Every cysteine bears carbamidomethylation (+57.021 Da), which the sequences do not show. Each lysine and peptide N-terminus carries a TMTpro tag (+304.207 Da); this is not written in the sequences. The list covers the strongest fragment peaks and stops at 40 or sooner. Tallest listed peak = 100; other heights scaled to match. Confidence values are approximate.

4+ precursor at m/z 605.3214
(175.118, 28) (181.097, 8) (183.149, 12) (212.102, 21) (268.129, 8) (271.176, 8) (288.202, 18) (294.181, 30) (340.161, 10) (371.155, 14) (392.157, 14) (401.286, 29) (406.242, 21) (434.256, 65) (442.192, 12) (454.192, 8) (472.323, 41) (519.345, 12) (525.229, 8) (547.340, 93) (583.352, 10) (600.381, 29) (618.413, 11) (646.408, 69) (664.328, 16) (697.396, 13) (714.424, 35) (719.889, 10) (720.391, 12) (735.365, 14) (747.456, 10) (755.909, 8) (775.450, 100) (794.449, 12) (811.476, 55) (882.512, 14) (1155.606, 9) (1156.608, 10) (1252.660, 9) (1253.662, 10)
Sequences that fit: {"ELVEPLT(ph)PSGEAPNQALLR": "strong", "ELVEPLTPS(ph)GEAPNQALLR": "very weak"}
Formula: C97[13C]7H174N25[15N]2O36P
Mass error: +1.5 ppm
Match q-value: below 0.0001
Labelled peaks (best match): 175.118 y1, 212.102 int. PN, 271.176 y2-NH3, 288.202 y2, 340.161 int. PNQ, 371.155 int. PSGE, 392.157 int. PLT(ph), 401.286 y3, 406.242 y7²⁺, 434.256 b1, 442.192 int. PSGEA, 472.323 y4, 519.345 a2, 547.340 b2, 583.352 y5-NH3, 600.381 y5, 618.413 a3, 646.408 b3, 697.396 y6-NH3, 714.424 y6, 747.456 a4, 775.450 b4, 794.449 y7-NH3, 811.476 y7, 882.512 y8, 1155.606 y11, 1156.608 y11 isotope, 1252.660 y12, 1253.662 y12 isotope

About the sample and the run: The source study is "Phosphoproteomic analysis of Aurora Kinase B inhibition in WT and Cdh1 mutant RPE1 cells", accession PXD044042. Sample: Homo sapiens. Conditions of this sample: strain: RPE1; material: cells; tmt mix: wild type and Cdh1 mutant, barasertib and untreated. Digestion: trypsin. Setup: Orbitrap Eclipse, HCD.